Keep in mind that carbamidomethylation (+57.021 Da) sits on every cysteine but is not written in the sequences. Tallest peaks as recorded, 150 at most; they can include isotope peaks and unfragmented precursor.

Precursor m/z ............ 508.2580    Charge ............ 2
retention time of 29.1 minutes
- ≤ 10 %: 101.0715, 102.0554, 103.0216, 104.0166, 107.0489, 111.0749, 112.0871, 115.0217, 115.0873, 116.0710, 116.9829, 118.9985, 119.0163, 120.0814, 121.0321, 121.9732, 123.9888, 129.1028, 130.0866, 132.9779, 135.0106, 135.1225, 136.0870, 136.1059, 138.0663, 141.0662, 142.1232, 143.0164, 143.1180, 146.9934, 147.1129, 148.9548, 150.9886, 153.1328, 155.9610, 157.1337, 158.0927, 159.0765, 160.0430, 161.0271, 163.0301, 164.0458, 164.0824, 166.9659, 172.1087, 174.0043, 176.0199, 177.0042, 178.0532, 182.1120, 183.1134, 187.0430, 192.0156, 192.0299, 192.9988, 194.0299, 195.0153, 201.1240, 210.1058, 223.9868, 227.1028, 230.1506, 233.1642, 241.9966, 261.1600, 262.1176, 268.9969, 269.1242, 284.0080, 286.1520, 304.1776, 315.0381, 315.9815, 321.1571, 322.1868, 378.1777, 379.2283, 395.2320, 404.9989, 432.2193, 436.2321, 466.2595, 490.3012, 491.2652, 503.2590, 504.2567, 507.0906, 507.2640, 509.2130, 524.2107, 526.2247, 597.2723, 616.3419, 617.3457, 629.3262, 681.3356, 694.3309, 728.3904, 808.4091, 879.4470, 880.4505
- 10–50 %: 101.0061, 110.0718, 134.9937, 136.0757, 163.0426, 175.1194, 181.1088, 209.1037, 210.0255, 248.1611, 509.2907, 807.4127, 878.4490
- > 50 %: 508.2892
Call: HALNYNQR - confident, 98%
Formula: C43H66N16O13
Calculated monoisotopic mass: 1014.4995 Da
Share of listed intensity explained: 30%
From protein: Structural maintenance of chromosomes protein 6 (Smc6, Q924W5)
Position in protein: 463-470
Organism: Mus musculus
Measured neutral mass: 1014.501 Da
Residues whose order the peaks leave open: Y5-Q7
Marked peaks: 101.07 imm Q; 110.07 imm H; 111.07 imm H iso1; 112.09 imm R-NH3; 136.08 imm Y; 158.09 y1-NH3+; 175.12 y1+; 181.11 a2+; 182.11 a2+ iso1; 209.10 b2+; 210.11 b2+ iso1; 286.15 y2-NH3+; 304.18 b3-H2O+; 322.19 b3+; 436.23 b4+; 694.33 y5+; 807.41 y6+; 808.41 y6+ iso1; 878.45 y7+; 879.45 y7+ iso1; 880.45 y7+ iso2

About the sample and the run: Organism(s): Mus musculus. The study asks whether TET1 has catalytic activity-independent functions at bivalent genes in mouse embryonic stem cells by mapping its protein interactome. FLAG-tagged TET1 immunoprecipitates were compared with empty-vector immunoprecipitates by SILAC, in two label-swapped biological replicates. Digestion protease: trypsin. Instrument = LTQ Orbitrap Velos; fragmentation = HCD.